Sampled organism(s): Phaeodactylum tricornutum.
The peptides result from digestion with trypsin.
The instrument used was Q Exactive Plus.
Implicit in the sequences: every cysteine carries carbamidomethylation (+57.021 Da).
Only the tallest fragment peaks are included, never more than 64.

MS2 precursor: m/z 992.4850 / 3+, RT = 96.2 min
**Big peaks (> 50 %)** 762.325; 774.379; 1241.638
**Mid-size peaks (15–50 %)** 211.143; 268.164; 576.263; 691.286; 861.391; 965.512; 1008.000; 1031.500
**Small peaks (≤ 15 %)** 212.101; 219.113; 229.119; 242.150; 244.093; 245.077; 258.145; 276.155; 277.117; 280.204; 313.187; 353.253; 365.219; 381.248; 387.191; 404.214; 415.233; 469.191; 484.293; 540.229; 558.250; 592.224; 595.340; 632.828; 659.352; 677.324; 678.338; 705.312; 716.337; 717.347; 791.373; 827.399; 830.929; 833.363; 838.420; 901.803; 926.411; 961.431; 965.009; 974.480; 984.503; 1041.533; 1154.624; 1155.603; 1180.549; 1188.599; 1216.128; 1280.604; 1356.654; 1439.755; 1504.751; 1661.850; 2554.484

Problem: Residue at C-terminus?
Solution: Lysine, i.e. K.

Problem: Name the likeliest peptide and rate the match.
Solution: AFEDELGAQPPLGFFDPLGLVADGDQEK
ID confidence: secure

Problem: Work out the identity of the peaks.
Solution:
y2: 276.155
y3: 404.214
y5: 576.263
y6: 691.286
y8: 861.391
y9: 974.480
y10: 1031.500
y12: 1241.638
y13: 1356.654
y19(2+): 1008.000
b2: 219.113
b5: 592.224
b6: 705.312
b7: 762.325
b8: 833.363
b9: 961.431
y2-H2O: 258.145
y3-NH3: 387.191
y5-H2O: 558.250
internal PL: 211.143
internal LGA: 242.150
internal DQ: 244.093
internal ED: 245.077
internal PLG: 268.164
internal FE: 277.117
internal PPLG: 365.219
internal PLGL: 381.248
internal PLGF: 415.233
internal PPLGFF: 659.352
internal PLGFFD: 677.324